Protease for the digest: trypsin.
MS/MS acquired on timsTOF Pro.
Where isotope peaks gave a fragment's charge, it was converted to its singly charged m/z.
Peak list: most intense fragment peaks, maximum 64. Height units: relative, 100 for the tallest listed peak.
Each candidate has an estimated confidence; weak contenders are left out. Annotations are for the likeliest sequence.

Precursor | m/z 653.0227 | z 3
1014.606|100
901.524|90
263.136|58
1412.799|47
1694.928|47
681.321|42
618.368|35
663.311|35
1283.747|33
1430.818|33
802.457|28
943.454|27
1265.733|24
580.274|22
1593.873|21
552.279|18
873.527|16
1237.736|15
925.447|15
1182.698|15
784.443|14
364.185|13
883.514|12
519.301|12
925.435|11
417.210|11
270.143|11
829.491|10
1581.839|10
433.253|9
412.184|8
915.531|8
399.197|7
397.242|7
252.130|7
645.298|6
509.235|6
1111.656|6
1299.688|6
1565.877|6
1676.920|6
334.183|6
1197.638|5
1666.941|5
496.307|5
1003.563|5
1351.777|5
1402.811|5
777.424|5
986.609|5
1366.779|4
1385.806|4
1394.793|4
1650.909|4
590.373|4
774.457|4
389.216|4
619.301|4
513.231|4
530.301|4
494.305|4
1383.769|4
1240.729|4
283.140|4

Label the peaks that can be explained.
y(2) = 263.136; y(3) = 364.185; y(8) = 943.454; b(5) = 519.301; b(6) = 618.368; b(8) = 802.457; b(9) = 901.524; b(10) = 1014.606; b(11) = 1111.656; b(12) = 1182.698; b(13) = 1283.747; b(14) = 1430.818; b(15) = 1593.873; b(16) = 1694.928; y(4)-H2O = 509.235; y(8)-H2O = 925.447; b(8)-H2O = 784.443; b(9)-H2O = 883.514; b(13)-H2O = 1265.733; b(14)-H2O = 1412.799; b(16)-H2O = 1676.920; a(6) = 590.373; a(8) = 774.457; a(9) = 873.527; a(10) = 986.609; a(14) = 1402.811; a(15) = 1565.877; PAT internal = 270.143; PSVL internal = 397.242; TFY internal = 412.184; PATF internal = 417.210; PHVV internal = 433.253; TFYT internal = 513.231; PATFY internal = 580.274; PATFYT internal = 681.321

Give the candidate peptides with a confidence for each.
1) GKPHVVPSVLPATFYTPF	almost certain

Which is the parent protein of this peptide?
Alpha-N-acetylgalactosaminide alpha-2,6-sialyltransferase 2 (St6galnac2, C0J8I2), residues 234 to 251.